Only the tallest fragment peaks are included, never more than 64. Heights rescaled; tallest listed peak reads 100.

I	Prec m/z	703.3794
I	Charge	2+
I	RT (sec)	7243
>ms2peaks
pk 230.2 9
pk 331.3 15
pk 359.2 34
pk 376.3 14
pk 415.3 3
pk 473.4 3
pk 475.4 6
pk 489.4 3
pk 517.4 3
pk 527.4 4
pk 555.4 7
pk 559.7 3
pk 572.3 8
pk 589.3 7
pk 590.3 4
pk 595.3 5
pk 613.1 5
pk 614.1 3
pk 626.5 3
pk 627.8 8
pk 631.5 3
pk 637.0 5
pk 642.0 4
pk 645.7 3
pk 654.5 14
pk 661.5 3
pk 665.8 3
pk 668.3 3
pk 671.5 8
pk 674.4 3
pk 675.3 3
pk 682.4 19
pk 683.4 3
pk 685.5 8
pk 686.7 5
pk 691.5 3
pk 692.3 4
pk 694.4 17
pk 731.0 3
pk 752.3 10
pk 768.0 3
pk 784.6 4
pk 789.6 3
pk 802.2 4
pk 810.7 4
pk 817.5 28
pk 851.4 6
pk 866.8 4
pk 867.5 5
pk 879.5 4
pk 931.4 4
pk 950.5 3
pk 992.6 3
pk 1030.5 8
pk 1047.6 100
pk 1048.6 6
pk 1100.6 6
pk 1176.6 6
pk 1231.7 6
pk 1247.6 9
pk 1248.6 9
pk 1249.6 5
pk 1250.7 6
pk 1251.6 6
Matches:
1. (+229.16)-EPVVYPWMR: 99%
Chemical formula: C64[13C]4H101N14[15N]O15S | Calculated monoisotopic mass: 1404.7427 Da | Explained intensity: 56% | Cleavages seen: 7 of 8 | Residues whose order the peaks leave open: P6-W7
Labelled peaks: {"a1": 331.3, "b1": 359.2, "a3": 527.4, "b3": 555.4, "y4-17": 572.3, "y4": 589.3, "y4 isotope": 590.3, "a4": 626.5, "b4": 654.5, "precursor-18(2+)": 694.4, "y5": 752.3, "b5": 817.5, "y6": 851.4, "y7": 950.5, "y8-17": 1030.5, "y8": 1047.6, "y8 isotope": 1048.6, "b7": 1100.6, "b8": 1231.7}

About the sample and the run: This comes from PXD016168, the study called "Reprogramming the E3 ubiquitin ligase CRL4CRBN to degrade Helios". Derived from Homo sapiens. Conditions of this sample: run type: fraction series; strain: Jurkat; material: cells; health: T-cell acute lymphoblastic leukemia cell line; time: 4 hours; tmt channels: vehicle (DMSO) x3, ALV1 1 µM, ALV2 1 µM; fraction: 9. Proteins were proteolysed with trypsin. Instrument: Orbitrap Fusion Lumos (fragmentation by CID). The fragment scans are low resolution (about ±0.5 m/z).